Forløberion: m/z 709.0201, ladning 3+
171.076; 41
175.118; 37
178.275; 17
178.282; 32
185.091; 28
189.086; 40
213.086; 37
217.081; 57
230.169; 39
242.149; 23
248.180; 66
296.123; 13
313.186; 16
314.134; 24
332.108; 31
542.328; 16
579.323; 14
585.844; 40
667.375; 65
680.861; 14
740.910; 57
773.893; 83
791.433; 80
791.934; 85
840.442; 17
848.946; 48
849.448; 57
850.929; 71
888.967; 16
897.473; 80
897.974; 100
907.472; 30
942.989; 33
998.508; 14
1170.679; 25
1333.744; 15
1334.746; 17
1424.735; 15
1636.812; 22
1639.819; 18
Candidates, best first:
1) TDDPDTFYSFK[TMT6plex]YQIR (99%)
PTMs: a TMT 6/10/11-plex tag on K11; Molecular formula: C95[13C]4H142N21[15N]O30; Share of listed intensity explained: 68%; Neutral mass: 2124.038 Da
Annotated peaks: {"175.12": "y1", "185.09": "internal DP-CO", "189.09": "a2", "213.09": "internal DP", "217.08": "b2", "230.17": "whole tag", "242.15": "internal QI", "296.12": "internal PDT-H2O", "314.13": "internal PDT", "332.11": "b3", "542.33": "y6++", "579.32": "y4", "585.84": "y7++", "667.38": "y8++", "740.91": "y9++", "791.43": "y10++", "791.93": "y10++ iso1", "848.95": "y11++", "849.45": "y11++ iso1", "888.97": "y12-NH3++", "897.47": "y12++", "897.97": "y12++ iso1", "1170.68": "y7", "1333.74": "y8", "1334.75": "y8 iso1"}

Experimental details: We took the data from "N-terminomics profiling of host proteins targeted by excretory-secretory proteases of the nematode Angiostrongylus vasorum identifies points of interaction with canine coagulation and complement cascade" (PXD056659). Species in the dataset: Canis lupus familiaris and Angiostrongylus vasorum. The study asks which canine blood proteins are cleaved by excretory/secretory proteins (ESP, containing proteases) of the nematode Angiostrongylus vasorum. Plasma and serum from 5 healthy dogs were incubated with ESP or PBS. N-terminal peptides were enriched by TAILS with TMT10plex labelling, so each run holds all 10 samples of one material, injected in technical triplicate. Experimental condition: material: plasma (citrate); health: healthy; tmt channels: Angiostrongylus vasorum ESP-treated and PBS control, 5 dogs each; extract: post-polymer N-terminal peptides (TAILS). Digestion of the proteins employed trypsin. The mass spectrometer used was Orbitrap Fusion Lumos, with HCD as the fragmentation method.